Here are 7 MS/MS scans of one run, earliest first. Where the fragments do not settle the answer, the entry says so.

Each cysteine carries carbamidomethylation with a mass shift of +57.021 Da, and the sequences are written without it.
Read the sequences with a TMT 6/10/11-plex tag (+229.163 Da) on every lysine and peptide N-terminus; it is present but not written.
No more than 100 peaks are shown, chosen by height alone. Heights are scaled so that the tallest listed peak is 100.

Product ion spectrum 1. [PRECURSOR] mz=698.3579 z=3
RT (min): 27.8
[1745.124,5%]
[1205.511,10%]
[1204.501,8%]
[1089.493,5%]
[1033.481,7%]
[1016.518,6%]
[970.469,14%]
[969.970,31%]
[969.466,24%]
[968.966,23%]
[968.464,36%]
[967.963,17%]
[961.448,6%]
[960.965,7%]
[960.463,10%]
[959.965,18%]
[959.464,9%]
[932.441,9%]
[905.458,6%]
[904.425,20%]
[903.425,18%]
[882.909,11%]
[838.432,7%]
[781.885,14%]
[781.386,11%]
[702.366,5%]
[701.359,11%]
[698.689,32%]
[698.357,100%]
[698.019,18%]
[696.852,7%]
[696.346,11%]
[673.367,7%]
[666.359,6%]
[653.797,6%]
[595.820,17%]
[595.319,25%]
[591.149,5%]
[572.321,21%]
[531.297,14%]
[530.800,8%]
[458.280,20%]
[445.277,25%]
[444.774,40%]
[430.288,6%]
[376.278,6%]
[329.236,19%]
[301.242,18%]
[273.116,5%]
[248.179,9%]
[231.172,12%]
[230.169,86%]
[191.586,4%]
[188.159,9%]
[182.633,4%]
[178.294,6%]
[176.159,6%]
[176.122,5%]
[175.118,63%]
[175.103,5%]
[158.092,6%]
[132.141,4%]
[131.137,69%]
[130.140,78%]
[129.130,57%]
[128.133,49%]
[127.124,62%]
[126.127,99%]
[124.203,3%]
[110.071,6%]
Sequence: VENESDEGDKIQDR picked at isotope +1 (almost certain, 99%)
Theoretical neutral mass: 2091.0486 Da
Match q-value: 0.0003
Organism: Mus musculus
Marked peaks:
175.12 → y1
531.30 → y4
444.77 → y5^2
530.80 → y7^2
595.32 → y8^2
696.35 → y10^2
329.24 → b1
458.28 → b2
572.32 → b3
701.36 → b4
903.43 → b6
1089.49 → b8
1204.50 → b9
781.39 → b10^2
959.46 → b13^2
158.09 → y1-NH3
273.12 → y2-NH3
301.24 → a1
430.29 → a2
673.37 → a4
698.02 → precursor^3
230.17 → whole tag
126.13 → tag reporter
127.12 → tag reporter
128.13 → tag reporter
129.13 → tag reporter
130.14 → tag reporter
131.14 → tag reporter
132.14 → tag reporter M+1
176.12 → y1 M+1
231.17 → whole tag M+1
445.28 → y5^2 M+1
595.82 → y8^2 M+1
696.85 → y10^2 M+1
698.36 → precursor^3 M+1
698.69 → precursor^3 M+2
702.37 → b4 M+1
781.89 → b10^2 M+1
904.43 → b6 M+1
959.97 → b13^2 M+1
960.46 → b13^2 M+2
960.97 → b13^2 M+3
1205.51 → b9 M+1

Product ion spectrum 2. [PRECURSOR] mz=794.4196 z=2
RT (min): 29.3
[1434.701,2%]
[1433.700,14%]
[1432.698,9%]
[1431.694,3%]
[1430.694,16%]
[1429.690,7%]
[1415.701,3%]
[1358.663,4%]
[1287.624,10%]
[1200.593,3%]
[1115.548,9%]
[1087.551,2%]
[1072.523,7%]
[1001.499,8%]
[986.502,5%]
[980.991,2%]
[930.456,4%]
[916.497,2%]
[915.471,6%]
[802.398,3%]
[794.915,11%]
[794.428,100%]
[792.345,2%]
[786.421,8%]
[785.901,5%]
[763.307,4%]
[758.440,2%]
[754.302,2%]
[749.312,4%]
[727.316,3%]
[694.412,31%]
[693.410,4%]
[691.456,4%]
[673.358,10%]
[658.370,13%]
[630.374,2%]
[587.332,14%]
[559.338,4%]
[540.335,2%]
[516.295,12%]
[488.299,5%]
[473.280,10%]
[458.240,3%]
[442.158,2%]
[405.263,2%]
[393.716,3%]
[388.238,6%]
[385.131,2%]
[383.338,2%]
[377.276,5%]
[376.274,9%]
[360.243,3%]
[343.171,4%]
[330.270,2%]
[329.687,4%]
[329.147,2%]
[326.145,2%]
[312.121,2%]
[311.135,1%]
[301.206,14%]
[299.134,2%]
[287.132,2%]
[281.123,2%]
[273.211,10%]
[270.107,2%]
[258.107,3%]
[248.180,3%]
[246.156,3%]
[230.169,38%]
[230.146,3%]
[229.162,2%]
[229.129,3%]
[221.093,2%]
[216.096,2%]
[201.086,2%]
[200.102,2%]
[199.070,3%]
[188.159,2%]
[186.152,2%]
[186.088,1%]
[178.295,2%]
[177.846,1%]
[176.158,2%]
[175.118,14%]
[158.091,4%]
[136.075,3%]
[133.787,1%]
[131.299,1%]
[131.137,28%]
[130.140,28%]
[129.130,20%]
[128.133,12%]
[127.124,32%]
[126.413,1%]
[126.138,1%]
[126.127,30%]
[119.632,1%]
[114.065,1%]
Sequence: ASQAAQEAELNAR (more likely than not, 75%); alternatively ASQAAQEAEINAR (less likely, 25%)
Marked peaks (top candidate):
175.12 → y1
246.16 → y2
473.28 → y4
673.36 → y6
802.40 → y7
930.46 → y8
1001.50 → y9
1072.52 → y10
1200.59 → y11
1287.62 → y12
301.21 → b1
388.24 → b2
516.30 → b3
587.33 → b4
658.37 → b5
786.42 → b6
915.47 → b7
986.50 → b8
1115.55 → b9
158.09 → y1-NH3
229.13 → y2-NH3
343.17 → y3-NH3
273.21 → a1
360.24 → a2
488.30 → a3
559.34 → a4
630.37 → a5
1087.55 → a9
785.90 → precursor-NH3^2
186.09 → internal NA
200.10 → internal QA
201.09 → internal EA
216.10 → internal SQ
258.11 → internal QE
287.13 → internal SQA
230.17 → whole tag
126.13 → tag reporter
127.12 → tag reporter
128.13 → tag reporter
129.13 → tag reporter
130.14 → tag reporter
131.14 → tag reporter

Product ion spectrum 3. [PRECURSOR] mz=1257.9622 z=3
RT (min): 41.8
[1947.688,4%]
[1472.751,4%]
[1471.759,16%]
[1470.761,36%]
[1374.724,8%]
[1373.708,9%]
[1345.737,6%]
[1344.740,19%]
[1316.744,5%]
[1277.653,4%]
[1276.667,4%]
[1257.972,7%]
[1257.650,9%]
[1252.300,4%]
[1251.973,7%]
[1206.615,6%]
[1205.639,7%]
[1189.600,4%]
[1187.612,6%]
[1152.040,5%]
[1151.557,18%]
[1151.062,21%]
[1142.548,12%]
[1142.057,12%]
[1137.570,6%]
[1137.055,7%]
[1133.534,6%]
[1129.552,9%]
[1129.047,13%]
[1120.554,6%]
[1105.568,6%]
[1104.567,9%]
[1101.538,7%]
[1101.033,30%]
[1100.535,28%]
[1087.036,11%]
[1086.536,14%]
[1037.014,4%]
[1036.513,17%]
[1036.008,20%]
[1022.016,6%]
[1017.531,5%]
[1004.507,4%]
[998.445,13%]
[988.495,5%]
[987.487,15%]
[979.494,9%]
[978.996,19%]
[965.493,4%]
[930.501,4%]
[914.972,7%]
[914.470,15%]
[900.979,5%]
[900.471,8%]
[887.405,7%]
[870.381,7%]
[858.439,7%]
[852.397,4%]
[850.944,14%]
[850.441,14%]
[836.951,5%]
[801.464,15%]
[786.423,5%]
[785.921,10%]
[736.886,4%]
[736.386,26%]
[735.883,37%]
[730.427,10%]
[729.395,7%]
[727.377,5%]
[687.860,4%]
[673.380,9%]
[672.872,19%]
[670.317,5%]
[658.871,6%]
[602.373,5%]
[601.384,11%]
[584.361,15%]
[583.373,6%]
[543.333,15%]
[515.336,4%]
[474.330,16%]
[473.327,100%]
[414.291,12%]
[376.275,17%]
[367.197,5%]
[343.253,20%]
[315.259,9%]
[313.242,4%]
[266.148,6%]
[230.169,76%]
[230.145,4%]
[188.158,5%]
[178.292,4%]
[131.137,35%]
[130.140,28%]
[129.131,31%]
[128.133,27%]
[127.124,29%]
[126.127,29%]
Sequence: LAEGEEEKPEEQENETPPATSSEAEQPK picked at isotope +1 (almost certain, 99%)
Theoretical neutral mass: 3769.8626 Da
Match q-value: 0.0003
Organism: Mus musculus
Marked peaks:
376.28 → y1
473.33 → y2
601.38 → y3
730.43 → y4
801.46 → y5
930.50 → y6
1017.53 → y7
1104.57 → y8
1276.67 → y10
1373.71 → y11
1470.76 → y12
735.88 → y12^2
343.25 → b1
414.29 → b2
543.33 → b3
729.40 → b5
858.44 → b6
987.49 → b7
1344.74 → b8
672.87 → b8^2
785.92 → b10^2
850.44 → b11^2
914.47 → b12^2
979.00 → b13^2
1036.01 → b14^2
1100.54 → b15^2
1151.06 → b16^2
583.37 → y3-H2O
584.36 → y3-NH3
1187.61 → y9-H2O
727.38 → y12-NH3^2
1142.06 → b16-H2O^2
315.26 → a1
515.34 → a3
1316.74 → a8
266.15 → internal PPA
367.20 → internal TPPA
230.17 → whole tag
126.13 → tag reporter
127.12 → tag reporter
128.13 → tag reporter
129.13 → tag reporter
130.14 → tag reporter
131.14 → tag reporter
474.33 → y2 M+1
673.38 → b8^2 M+1
736.39 → y12^2 M+1
736.89 → y12^2 M+2
786.42 → b10^2 M+1
850.94 → b11^2 M+1
914.97 → b12^2 M+1
979.49 → b13^2 M+1
988.50 → b7 M+1
1036.51 → b14^2 M+1
1037.01 → b14^2 M+2
1101.03 → b15^2 M+1
1101.54 → b15^2 M+2
1105.57 → y8 M+1
1151.56 → b16^2 M+1
1345.74 → b8 M+1
1471.76 → y12 M+1
1472.75 → y12 M+2

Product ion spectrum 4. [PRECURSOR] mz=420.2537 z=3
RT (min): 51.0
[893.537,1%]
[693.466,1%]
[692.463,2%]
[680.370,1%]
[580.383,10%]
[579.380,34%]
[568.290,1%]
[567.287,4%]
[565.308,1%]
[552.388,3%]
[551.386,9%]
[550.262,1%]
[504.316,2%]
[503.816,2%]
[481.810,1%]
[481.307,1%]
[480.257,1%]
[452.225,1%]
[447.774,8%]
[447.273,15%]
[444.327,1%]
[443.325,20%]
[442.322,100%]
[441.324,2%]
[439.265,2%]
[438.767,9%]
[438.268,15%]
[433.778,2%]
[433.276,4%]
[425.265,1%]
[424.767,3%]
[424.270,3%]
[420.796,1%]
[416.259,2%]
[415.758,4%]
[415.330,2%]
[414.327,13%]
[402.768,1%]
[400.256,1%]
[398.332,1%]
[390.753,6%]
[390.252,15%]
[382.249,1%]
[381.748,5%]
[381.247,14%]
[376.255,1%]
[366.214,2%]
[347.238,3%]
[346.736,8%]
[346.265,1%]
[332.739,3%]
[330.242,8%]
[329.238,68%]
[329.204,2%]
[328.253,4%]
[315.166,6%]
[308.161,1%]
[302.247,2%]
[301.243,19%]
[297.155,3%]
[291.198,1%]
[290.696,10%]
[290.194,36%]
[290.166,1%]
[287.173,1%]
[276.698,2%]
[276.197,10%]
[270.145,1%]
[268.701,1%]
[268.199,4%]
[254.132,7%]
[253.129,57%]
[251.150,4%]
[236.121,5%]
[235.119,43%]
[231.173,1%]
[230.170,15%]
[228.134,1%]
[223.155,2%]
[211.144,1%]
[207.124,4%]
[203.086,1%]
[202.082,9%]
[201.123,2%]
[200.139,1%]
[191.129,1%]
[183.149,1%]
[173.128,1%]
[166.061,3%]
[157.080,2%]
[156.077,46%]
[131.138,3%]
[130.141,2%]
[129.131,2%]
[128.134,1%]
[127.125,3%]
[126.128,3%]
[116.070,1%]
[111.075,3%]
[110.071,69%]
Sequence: VIHLSNLPH (almost certain, 99%)
Theoretical neutral mass: 1257.7396 Da
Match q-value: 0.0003
Specificity: one end was not made by the enzyme
Marked peaks:
156.08 → y1
253.13 → y2
366.21 → y3
480.26 → y4
567.29 → y5
680.37 → y6
329.24 → b1
442.32 → b2
579.38 → b3
290.19 → b3^2
692.46 → b4
346.74 → b4^2
390.25 → b5^2
893.54 → b6
447.27 → b6^2
503.82 → b7^2
235.12 → y2-H2O
550.26 → y5-NH3
381.25 → b5-H2O^2
438.27 → b6-H2O^2
301.24 → a1
414.33 → a2
551.39 → a3
173.13 → internal LS-CO
183.15 → internal LP-CO
200.14 → internal NL-CO
201.12 → internal LS
202.08 → internal SN
211.14 → internal LP
223.16 → internal IH-CO
228.13 → internal NL
251.15 → internal IH
297.16 → internal LSN-H2O
315.17 → internal LSN
452.23 → internal HLSN
110.07 → Imm-H
230.17 → whole tag
126.13 → tag reporter
127.13 → tag reporter
128.13 → tag reporter
129.13 → tag reporter
130.14 → tag reporter
131.14 → tag reporter
111.08 → Imm-H M+1
157.08 → y1 M+1
203.09 → internal SN M+1
231.17 → whole tag M+1
236.12 → y2-H2O M+1
254.13 → y2 M+1
290.70 → b3^2 M+1
291.20 → b3^2 M+2
302.25 → a1 M+1
330.24 → b1 M+1
347.24 → b4^2 M+1
381.75 → b5-H2O^2 M+1
382.25 → b5-H2O^2 M+2
390.75 → b5^2 M+1
415.33 → a2 M+1
438.77 → b6-H2O^2 M+1
439.27 → b6-H2O^2 M+2
443.33 → b2 M+1
444.33 → b2 M+2
447.77 → b6^2 M+1
504.32 → b7^2 M+1
552.39 → a3 M+1
568.29 → y5 M+1
580.38 → b3 M+1
693.47 → b4 M+1

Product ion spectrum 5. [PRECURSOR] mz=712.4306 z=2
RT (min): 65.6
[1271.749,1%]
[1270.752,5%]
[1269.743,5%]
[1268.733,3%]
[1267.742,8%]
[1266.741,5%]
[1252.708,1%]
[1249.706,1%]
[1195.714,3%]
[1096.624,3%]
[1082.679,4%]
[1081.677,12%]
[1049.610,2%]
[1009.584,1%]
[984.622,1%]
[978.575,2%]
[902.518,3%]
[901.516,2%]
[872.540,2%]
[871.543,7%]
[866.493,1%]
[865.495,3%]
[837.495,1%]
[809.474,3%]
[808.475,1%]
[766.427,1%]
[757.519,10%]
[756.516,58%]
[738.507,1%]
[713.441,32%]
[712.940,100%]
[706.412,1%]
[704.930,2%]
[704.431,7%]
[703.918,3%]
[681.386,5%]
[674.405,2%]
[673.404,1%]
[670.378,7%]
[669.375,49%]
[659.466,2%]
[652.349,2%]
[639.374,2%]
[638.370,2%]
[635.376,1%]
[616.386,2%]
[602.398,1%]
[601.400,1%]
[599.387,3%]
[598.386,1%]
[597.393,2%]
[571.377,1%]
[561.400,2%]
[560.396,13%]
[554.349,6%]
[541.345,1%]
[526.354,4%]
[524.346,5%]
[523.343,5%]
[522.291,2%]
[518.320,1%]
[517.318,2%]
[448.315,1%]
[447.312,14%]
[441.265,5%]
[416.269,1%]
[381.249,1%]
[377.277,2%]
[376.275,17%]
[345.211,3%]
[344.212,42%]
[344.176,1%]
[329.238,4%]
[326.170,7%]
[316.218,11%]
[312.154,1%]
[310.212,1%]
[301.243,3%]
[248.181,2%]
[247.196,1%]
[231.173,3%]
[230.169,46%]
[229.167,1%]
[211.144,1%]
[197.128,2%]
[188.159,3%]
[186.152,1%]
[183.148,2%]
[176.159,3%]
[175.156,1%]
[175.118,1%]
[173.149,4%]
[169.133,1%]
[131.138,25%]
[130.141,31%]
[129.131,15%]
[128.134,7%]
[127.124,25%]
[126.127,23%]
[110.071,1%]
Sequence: VSTVGIDFK (highly likely, 90%)
Theoretical neutral mass: 1422.8488 Da
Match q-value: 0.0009
Specificity: one end was not made by the enzyme
Marked peaks:
376.28 → y1
523.34 → y2
638.37 → y3
808.48 → y5
329.24 → b1
416.27 → b2
517.32 → b3
616.39 → b4
673.40 → b5
901.52 → b7
301.24 → a1
703.92 → precursor-NH3^2
230.17 → whole tag
126.13 → tag reporter
127.12 → tag reporter
128.13 → tag reporter
129.13 → tag reporter
130.14 → tag reporter
131.14 → tag reporter
231.17 → whole tag M+1
377.28 → y1 M+1
518.32 → b3 M+1

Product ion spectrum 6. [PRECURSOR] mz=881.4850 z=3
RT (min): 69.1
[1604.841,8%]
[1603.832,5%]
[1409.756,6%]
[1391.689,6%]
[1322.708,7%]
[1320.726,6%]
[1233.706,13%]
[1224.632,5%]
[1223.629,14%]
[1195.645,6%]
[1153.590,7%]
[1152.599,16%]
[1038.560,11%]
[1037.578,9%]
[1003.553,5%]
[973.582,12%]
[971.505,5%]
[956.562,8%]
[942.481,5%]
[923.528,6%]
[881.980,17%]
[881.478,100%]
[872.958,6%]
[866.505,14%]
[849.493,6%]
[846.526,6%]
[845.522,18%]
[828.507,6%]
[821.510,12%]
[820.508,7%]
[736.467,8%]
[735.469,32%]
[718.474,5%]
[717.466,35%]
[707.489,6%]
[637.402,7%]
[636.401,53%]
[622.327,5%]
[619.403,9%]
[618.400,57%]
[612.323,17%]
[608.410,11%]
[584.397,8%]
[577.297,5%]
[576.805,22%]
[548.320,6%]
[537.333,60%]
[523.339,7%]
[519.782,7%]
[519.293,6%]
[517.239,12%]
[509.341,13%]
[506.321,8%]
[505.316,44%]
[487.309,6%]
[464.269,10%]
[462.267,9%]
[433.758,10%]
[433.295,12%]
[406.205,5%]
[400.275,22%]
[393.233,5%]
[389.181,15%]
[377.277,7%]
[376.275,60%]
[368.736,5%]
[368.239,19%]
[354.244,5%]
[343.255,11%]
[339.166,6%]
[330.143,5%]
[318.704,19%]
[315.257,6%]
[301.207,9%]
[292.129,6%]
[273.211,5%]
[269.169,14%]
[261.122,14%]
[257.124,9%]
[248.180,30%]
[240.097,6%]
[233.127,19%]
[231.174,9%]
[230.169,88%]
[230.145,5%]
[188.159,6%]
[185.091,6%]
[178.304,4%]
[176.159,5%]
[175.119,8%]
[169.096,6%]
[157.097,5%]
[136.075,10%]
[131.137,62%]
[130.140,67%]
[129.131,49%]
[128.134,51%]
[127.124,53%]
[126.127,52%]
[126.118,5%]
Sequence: LGHVVMGN(+0.98)NAVSPYQQVIEK (more likely than not, 75%); alternatively LGHVVMGNN(+0.98)AVSPYQQVIEK (less likely, 25%)
Organism: Homo sapiens
Marked peaks (top candidate):
376.28 → y1
505.32 → y2
618.40 → y3
717.47 → y4
845.52 → y5
973.58 → y6
1233.71 → y8
1320.73 → y9
343.26 → b1
400.28 → b2
537.33 → b3
269.17 → b3^2
636.40 → b4
318.70 → b4^2
735.47 → b5
368.24 → b5^2
866.51 → b6
433.76 → b6^2
923.53 → b7
462.27 → b7^2
1038.56 → b8
519.78 → b8^2
1152.60 → b9
576.81 → b9^2
1223.63 → b10
612.32 → b10^2
1322.71 → b11
487.31 → y2-H2O
828.51 → y5-NH3
956.56 → y6-NH3
315.26 → a1
509.34 → a3
608.41 → a4
1195.65 → a10
881.48 → precursor^3
157.10 → internal SP-CO
185.09 → internal SP
233.13 → internal PY-CO
257.12 → internal QQ
261.12 → internal PY
292.13 → internal YQ
389.18 → internal PYQ
517.24 → internal PYQQ
136.08 → Imm-Y
230.17 → whole tag
126.12 → tag reporter
126.13 → tag reporter
127.12 → tag reporter
128.13 → tag reporter
129.13 → tag reporter
130.14 → tag reporter
131.14 → tag reporter
231.17 → whole tag M+1
377.28 → y1 M+1
506.32 → y2 M+1
619.40 → y3 M+1
637.40 → b4 M+1
718.47 → y4 M+1
736.47 → b5 M+1
846.53 → y5 M+1
1224.63 → b10 M+1

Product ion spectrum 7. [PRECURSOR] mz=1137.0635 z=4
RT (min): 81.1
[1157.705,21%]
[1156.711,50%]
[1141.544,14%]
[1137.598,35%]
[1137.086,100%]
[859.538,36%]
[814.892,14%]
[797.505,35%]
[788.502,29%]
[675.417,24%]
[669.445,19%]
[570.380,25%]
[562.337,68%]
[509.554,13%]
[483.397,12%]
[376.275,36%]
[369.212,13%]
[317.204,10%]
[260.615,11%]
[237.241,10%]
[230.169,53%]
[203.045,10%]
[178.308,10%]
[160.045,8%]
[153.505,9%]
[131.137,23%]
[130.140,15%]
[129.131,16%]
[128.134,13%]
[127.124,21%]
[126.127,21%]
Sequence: LGGLVQPHDGQCHLNEANEYTASNQM(+15.99)DYPSLALLGEK picked at isotope +1 (more likely than not, 75%)
Marked peaks:
376.28 → y1
562.34 → y3
675.42 → y4
788.50 → y5
859.54 → y6
1156.71 → y9
570.38 → b4
669.45 → b5
797.51 → b6
1141.54 → b19-NH3^2
369.21 → internal PSLA
230.17 → whole tag
126.13 → tag reporter
127.12 → tag reporter
128.13 → tag reporter
129.13 → tag reporter
130.14 → tag reporter
131.14 → tag reporter
1157.71 → y9 M+1

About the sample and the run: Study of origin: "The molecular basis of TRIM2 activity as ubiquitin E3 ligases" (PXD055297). Species in the dataset: Homo sapiens and Mus musculus. Recorded for this sample: method: TMT isobaric labelling, high pH reversed-phase fractionation, nanoLC-MS/MS DDA; fraction: fraction 3. Protein digestion was performed with trypsin. How were the ions fragmented? By HCD.